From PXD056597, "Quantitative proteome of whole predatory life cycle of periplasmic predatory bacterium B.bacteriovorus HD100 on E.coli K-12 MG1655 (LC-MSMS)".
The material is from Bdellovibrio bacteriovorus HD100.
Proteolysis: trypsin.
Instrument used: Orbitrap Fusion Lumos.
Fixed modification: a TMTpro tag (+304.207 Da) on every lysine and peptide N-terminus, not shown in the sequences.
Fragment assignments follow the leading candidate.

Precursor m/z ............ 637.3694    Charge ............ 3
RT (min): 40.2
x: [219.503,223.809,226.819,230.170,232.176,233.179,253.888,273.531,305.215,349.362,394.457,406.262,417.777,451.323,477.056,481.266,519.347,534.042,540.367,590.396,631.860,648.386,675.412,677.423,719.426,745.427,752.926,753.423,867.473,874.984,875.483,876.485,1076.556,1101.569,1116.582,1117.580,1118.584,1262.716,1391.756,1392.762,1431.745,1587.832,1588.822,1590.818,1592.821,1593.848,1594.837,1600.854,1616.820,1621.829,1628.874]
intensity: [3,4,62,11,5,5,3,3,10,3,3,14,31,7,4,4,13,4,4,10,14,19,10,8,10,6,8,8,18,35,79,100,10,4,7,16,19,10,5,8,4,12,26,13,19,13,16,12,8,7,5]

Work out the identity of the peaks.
[(417.777, "y4++"), (1262.716, "y8"), (631.860, "y8++"), (1391.756, "y9"), (752.926, "y10++"), (406.262, "b1"), (519.347, "b2"), (648.386, "b3"), (719.426, "b4"), (1076.556, "b7"), (590.396, "y2-NH3"), (305.215, "intact tag"), (753.423, "y10++ isotope"), (1392.762, "y9 isotope")]

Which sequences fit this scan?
{"TIEANQDQVKR": 0.99}

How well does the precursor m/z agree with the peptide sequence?
The theoretical m/z is 637.3699, which gives an error of -0.8 ppm.

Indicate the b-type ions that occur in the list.
b1, b2, b3, b4 and b7.

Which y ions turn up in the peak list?
y4, y8, y9 and y10.

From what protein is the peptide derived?
Uncharacterized protein (Bd0739, Q6MPV1), residues 412 to 422.